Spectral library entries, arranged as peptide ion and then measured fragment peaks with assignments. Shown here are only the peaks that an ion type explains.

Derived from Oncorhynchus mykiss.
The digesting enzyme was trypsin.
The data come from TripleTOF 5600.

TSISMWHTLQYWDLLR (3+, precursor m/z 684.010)
401.286 : 45 y3
702.393 : 50 y5
757.374 : 27 y11-NH3++
765.900 : 28 y11++
831.417 : 22 y12++
865.464 : 100 y6
874.940 : 50 y13++
931.456 : 27 y14++
974.998 : 22 y15++
976.497 : 33 y7-NH3
993.529 : 44 y7
1106.598 : 65 y8
1185.551 : 16 b10
1207.663 : 67 y9
1344.684 : 6 y10
Certainty: 0.99